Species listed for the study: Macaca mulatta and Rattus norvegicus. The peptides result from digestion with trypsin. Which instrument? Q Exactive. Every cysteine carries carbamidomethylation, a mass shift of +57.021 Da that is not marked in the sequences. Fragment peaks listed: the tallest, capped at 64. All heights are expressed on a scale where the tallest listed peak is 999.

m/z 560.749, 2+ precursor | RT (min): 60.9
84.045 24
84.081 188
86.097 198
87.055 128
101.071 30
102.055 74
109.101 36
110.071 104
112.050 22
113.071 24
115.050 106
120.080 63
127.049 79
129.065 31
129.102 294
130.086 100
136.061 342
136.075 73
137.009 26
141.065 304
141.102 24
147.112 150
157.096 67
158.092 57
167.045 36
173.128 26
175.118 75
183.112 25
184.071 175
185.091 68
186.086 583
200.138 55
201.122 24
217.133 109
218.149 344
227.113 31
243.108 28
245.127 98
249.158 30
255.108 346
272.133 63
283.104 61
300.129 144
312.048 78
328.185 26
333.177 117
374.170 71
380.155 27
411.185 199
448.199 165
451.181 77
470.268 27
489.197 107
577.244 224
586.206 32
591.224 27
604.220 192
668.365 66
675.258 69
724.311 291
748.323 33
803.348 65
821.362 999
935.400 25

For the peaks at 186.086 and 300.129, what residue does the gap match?
The gap comes to 114.043. The residue that fits is asparagine (N), residue mass 114.043.

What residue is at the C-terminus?
It is lysine (K).

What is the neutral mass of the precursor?
Using (m/z − 1.00728) × 2, the mass is 1119.483 Da.

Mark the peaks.
y1 at 147.112, y2 at 218.149, y3 at 333.177, y4 at 448.199, y5 at 577.244, y6 at 724.311, y7 at 821.362, y7++ at 411.185, y8 at 935.400, b2 at 115.050, b3 at 186.086, b4 at 300.129, y1-H2O at 129.102, y1-NH3 at 130.086, y2-H2O at 200.138, y2-NH3 at 201.122, y7-H2O at 803.348, b4-NH3 at 283.104, b5-NH3 at 380.155, a2 at 87.055, a3 at 158.092, a4 at 272.133, internal-GA-CO at 101.071, internal-GA at 129.065, internal-PF-CO at 217.133, internal-GAN at 243.108, internal-PF at 245.127, internal-PFE at 374.170, internal-PFED at 489.197, internal-PFEDD at 604.220, internal-PFEDDA at 675.258, imm E-H2O at 84.045, imm K-NH3 at 84.081, imm E at 102.055, imm F at 120.080

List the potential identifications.
GGANPFEDDAK (high)

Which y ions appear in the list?
y1, y2, y3, y4, y5, y6, y7 and y8.

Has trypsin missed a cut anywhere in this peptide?
There are none.

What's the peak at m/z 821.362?
m/z 821.362 corresponds to y7, i.e. the last 7 residues (PFEDDAK), charge 1+.

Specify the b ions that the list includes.
b2, b3 and b4.